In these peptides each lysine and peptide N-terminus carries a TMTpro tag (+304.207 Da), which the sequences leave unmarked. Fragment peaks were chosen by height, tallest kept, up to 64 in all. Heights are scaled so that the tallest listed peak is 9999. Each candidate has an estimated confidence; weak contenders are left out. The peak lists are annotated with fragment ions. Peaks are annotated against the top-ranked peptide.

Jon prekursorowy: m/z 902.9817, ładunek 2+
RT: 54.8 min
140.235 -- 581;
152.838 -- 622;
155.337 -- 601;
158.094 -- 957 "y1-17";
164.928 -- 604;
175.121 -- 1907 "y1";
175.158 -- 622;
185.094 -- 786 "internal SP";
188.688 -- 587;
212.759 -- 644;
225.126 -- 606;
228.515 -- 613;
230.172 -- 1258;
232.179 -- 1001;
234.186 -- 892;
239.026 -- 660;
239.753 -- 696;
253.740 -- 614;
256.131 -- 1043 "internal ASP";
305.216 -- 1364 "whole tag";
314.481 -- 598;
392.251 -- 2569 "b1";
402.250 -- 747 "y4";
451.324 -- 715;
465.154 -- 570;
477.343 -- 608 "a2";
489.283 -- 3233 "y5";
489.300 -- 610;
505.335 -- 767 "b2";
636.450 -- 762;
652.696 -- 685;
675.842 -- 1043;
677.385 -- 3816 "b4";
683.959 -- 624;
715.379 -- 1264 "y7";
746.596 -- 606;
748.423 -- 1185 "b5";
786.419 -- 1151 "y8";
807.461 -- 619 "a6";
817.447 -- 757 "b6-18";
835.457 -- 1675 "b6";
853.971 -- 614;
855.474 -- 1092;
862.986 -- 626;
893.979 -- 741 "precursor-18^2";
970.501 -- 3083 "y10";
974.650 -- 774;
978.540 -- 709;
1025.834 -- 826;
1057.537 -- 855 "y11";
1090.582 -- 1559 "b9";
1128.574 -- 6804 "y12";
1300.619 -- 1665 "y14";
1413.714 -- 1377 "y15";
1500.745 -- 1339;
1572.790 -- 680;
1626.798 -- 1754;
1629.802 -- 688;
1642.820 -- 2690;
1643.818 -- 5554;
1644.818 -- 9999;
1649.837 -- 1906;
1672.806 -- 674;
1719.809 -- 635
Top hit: SLGDASPSAPESVGAR
Probability correct: 99%
Theoretical neutral mass: 1803.9287 Da
Precursor mass error: +11.1 ppm
Matched intensity: 46%
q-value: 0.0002
Protein: Dapper homolog 3 (Dact3, Q0PHV7)

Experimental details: Organism of origin: Mus musculus. Sample conditions: run type: fraction series; material: neocortex; fraction: basic pH fraction 42. Digestion enzyme: trypsin. The fragmentation method was HCD, and the measurements were made on Orbitrap Exploris 480.